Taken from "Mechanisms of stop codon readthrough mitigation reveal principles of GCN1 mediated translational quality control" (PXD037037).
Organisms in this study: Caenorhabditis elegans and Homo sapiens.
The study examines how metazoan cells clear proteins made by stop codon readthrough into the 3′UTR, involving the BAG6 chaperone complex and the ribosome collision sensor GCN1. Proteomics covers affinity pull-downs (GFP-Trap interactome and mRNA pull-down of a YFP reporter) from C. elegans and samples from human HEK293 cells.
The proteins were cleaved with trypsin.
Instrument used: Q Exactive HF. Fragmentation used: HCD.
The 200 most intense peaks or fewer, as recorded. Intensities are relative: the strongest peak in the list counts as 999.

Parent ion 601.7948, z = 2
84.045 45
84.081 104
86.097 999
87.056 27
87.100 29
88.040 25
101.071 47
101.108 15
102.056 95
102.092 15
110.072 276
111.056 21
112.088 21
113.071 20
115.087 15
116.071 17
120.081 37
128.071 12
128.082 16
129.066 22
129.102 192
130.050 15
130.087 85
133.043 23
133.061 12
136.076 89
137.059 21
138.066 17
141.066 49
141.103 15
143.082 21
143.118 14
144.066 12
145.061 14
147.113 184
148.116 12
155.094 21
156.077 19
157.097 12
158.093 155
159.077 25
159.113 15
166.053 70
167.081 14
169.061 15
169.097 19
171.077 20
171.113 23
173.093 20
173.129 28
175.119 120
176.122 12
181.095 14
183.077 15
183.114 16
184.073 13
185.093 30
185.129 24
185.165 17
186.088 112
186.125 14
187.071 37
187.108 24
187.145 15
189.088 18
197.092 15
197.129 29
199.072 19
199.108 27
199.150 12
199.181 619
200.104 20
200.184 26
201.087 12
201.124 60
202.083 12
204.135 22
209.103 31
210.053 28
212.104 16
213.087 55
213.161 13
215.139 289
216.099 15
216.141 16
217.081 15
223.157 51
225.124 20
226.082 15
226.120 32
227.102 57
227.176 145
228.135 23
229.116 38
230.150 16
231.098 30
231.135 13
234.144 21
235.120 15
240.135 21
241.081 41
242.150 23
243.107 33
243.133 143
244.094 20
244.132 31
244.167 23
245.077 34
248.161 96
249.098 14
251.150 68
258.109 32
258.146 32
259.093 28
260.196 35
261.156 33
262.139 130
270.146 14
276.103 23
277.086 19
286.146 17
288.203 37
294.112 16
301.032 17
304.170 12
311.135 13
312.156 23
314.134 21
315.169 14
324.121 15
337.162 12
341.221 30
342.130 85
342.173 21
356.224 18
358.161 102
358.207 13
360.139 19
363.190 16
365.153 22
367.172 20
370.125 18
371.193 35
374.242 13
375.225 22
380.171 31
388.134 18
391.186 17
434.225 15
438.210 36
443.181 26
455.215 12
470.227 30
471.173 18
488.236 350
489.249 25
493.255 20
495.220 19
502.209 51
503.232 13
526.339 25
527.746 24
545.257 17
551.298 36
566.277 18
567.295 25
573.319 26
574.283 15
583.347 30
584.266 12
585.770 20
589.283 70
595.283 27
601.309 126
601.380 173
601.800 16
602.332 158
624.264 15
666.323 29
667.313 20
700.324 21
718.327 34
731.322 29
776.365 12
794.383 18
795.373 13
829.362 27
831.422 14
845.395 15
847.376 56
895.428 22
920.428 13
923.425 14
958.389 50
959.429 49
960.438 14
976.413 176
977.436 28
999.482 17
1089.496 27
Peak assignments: y1 +K at 147.113, y2 +D at 262.139, y3 +E at 391.186, y4 +P at 488.236, y5 +T at 589.283, y6 +E at 718.327, y7 +E at 847.376, y8 +E at 976.413, y9 +I at 1089.496, y9²⁺ at 545.257, b2 +LI at 227.176, y1-H2O at 129.102, y1-NH3 at 130.087, y2-H2O at 244.132, y4-H2O at 470.227, y7-H2O at 829.362, a2 at 199.181, int TP-CO at 171.113, int TP-H2O at 181.095, int TP at 199.108, int ET-H2O at 213.087, int IE-CO at 215.139, int ED-CO at 217.081, int IE-H2O at 225.124, int PE at 227.102, int ET at 231.098, int EE-H2O at 241.081, int IE at 243.133, int ED at 245.077, int EE at 259.093, int PED-H2O at 324.121, int PED at 342.130, int EET at 360.139, int EEE-H2O at 370.125, int EEE at 388.134, int TPED at 443.181, imm. E-H2O at 84.045, imm. K-NH3 at 84.081, imm. L/I at 86.097, imm. D at 88.040, imm. K at 101.108, imm. E at 102.056, imm. L/I isotope at 87.100, y1 isotope at 148.116, a2 isotope at 200.184, int IE-CO isotope at 216.141
Likeliest peptide: LIEEETPEDK
Reliability: 99%
Mods: none
Calculated monoisotopic mass: 1201.5714 Da
Precursor mass error: +3.0 ppm
Explained intensity: 49%
Backbone bonds with an ion: 9 of 9
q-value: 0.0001
Taxon: Caenorhabditis elegans
Order taken from the database: none